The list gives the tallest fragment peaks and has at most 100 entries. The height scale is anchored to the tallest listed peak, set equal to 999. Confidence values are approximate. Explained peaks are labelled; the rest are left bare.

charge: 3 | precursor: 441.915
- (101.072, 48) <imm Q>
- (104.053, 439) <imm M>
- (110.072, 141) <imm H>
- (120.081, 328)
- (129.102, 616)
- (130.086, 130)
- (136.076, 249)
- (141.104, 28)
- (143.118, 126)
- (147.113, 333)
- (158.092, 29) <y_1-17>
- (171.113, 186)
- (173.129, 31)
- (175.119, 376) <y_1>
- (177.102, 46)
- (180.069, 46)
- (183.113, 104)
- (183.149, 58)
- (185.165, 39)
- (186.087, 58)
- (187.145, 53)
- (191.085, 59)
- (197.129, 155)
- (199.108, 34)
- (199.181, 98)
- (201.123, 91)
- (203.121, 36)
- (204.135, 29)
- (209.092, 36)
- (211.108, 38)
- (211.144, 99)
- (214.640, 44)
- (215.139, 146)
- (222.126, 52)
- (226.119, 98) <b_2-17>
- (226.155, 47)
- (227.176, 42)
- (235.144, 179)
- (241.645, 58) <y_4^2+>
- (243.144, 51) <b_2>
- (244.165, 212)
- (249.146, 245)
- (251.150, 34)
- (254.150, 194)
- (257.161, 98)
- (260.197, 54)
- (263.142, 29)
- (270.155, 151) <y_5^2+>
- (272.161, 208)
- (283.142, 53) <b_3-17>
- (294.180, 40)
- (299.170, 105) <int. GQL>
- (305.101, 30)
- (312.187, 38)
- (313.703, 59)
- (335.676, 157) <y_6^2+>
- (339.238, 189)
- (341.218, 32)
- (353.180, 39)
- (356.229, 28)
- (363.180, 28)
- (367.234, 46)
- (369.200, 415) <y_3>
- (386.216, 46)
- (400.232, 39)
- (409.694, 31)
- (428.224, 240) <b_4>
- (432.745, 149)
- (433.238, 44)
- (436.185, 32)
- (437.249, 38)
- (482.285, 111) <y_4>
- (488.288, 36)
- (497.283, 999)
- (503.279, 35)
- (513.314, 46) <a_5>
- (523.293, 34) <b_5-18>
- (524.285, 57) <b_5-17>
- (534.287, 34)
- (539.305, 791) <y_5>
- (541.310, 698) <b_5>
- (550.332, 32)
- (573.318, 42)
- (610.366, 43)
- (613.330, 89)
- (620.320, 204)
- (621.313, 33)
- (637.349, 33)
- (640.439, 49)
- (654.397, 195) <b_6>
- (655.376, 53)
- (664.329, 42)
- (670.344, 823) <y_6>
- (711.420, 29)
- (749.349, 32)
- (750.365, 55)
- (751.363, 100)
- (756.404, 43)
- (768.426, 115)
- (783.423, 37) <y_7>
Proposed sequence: NKGQLIMGIGHR
Probability correct: 0.99
Runners-up: none found
PTMs: none
Chemical formula: C56H98N20O15S
Calculated monoisotopic mass: 1322.7241 Da
Explained intensity: 40%
Cleavages seen: 8 of 11
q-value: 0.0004
Protein's organism: Psylliodes chrysocephalus
Measured neutral mass: 1322.723 Da
Probable second peptide in the scan: LGTLPPQR (2+), giving b_2 171.113, b_3 272.161, y_3 400.232, y_4 497.283, y_5 610.366

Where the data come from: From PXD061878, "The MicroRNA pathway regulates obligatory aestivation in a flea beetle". This one is from Psylliodes chrysocephalus. Experimental condition: material: whole body, adult females (pool of 4). Peptides were generated by digestion with trypsin. Acquired on Q Exactive with HCD.